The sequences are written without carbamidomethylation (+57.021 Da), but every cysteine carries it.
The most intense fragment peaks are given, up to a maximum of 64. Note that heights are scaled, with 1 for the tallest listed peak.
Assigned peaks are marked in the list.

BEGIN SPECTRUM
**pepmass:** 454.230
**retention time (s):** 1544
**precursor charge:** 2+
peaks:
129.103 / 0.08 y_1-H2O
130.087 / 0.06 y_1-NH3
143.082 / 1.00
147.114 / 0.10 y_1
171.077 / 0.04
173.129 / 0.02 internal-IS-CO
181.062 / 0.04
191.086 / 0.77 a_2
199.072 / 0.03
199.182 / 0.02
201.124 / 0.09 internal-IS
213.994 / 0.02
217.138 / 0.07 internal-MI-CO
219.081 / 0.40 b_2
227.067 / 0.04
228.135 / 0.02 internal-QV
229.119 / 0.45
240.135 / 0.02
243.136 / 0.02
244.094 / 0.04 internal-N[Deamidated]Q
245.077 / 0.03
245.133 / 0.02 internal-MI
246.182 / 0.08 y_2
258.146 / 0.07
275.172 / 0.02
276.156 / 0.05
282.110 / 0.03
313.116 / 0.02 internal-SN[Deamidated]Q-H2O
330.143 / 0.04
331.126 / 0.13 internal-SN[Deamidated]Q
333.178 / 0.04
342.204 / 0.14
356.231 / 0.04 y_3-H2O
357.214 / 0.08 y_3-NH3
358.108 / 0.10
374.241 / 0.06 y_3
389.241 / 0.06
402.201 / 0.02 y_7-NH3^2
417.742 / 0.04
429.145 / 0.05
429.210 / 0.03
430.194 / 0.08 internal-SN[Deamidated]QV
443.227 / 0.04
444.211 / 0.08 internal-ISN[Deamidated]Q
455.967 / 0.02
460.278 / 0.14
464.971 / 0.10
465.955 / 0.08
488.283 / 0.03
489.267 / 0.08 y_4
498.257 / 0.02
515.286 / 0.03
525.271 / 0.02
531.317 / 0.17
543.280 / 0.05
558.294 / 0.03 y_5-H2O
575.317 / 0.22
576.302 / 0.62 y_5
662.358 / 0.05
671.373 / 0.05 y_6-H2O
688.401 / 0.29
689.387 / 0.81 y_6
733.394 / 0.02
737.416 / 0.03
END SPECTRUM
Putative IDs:
  SMISN[Deamidated]QVK	fairly confident
Mods: deamidation on N5
Matched intensity: 51%
Bonds covered: 6 of 7
Protein's organism: Homo sapiens
Precursor neutral mass: 906.445 Da
Order not fixed by the main ion series: S1-M2

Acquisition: Sample source (organism): Homo sapiens. Digestion of the proteins employed trypsin. The peptide ions were fragmented by HCD.